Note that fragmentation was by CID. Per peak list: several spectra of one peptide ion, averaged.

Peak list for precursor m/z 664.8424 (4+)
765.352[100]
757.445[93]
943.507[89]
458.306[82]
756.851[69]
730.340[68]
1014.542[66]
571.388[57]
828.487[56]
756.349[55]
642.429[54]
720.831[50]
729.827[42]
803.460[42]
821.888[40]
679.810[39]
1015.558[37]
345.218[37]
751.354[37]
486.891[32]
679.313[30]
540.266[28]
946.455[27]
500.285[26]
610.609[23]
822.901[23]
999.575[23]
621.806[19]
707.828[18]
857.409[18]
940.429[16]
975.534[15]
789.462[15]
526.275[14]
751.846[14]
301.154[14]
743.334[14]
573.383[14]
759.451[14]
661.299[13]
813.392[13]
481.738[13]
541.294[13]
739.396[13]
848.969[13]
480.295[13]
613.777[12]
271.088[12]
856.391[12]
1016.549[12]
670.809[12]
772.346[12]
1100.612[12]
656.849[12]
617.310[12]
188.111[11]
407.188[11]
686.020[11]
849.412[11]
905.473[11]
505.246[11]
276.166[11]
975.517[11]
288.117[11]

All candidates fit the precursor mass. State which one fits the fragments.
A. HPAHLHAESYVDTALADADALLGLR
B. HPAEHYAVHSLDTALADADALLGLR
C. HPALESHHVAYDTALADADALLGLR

Best fit: C

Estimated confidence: confident, 99%
Assignments: 288.117 (DTA internal) | 345.218 (y3) | 458.306 (y4) | 486.891 (b13^3) | 540.266 (b10^2) | 571.388 (y5) | 617.310 (b6-H2O) | 621.806 (b11^2) | 642.429 (y6) | 679.313 (b12^2) | 679.810 (b12^2 13C) | 720.831 (b13-H2O^2) | 729.827 (b13^2) | 730.340 (b13^2 13C) | 756.349 (b14-H2O^2) | 756.851 (b14-H2O^2 13C) | 757.445 (y7) | 765.352 (b14^2) | 772.346 (b7) | 821.888 (b15^2) | 828.487 (y8) | 857.409 (b16^2) | 943.507 (y9) | 1014.542 (y10) | 1015.558 (y10 13C) | 1016.549 (y10 13C2)